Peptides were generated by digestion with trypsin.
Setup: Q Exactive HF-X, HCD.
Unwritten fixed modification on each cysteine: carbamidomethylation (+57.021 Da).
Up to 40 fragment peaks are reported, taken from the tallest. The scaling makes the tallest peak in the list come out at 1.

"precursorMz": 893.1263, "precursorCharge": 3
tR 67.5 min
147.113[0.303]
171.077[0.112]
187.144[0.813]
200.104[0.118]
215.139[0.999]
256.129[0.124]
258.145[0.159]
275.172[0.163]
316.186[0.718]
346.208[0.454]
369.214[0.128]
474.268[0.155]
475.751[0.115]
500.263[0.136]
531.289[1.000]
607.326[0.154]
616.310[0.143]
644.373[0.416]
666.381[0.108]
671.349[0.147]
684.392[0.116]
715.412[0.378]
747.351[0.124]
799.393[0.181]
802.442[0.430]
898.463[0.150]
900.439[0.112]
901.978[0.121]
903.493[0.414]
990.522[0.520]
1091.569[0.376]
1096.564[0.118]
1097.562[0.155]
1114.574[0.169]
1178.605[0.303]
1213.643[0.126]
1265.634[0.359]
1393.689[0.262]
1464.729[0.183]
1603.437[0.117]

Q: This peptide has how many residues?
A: Residues: 28.

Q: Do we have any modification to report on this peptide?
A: No modifications to list.

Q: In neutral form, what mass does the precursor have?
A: Mass (neutral) 2676.357 Da, computed as (m/z − 1.00728) × 3.

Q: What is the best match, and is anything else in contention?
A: TITPSALNSTQVAGASSTSTSALGQAQK
ID confidence: 0.99

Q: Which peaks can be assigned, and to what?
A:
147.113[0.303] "y(1)"
171.077[0.112] "?"
187.144[0.813] "a(2)"
200.104[0.118] "QA internal"
215.139[0.999] "b(2)"
256.129[0.124] "PSA internal"
258.145[0.159] "y(2)-NH3"
275.172[0.163] "y(2)"
316.186[0.718] "b(3)"
346.208[0.454] "y(3)"
369.214[0.128] "PSAL internal"
474.268[0.155] "y(4)"
475.751[0.115] "?"
500.263[0.136] "?"
531.289[1.000] "y(5)"
607.326[0.154] "?"
616.310[0.143] "?"
644.373[0.416] "y(6)"
666.381[0.108] "b(7)-H2O"
671.349[0.147] "?"
684.392[0.116] "b(7)"
715.412[0.378] "y(7)"
747.351[0.124] "?"
799.393[0.181] "?"
802.442[0.430] "y(8)"
898.463[0.150] "?"
900.439[0.112] "?"
901.978[0.121] "?"
903.493[0.414] "y(9)"
990.522[0.520] "y(10)"
1091.569[0.376] "y(11)"
1096.564[0.118] "b(11)-H2O"
1097.562[0.155] "b(11)-H2O isotope"
1114.574[0.169] "b(11)"
1178.605[0.303] "y(12)"
1213.643[0.126] "b(12)"
1265.634[0.359] "y(13)"
1393.689[0.262] "y(15)"
1464.729[0.183] "y(16)"
1603.437[0.117] "?"

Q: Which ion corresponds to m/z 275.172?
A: The ion observed at m/z 275.172 is y(2). It represents the last 2 residues (QK), charge 1+.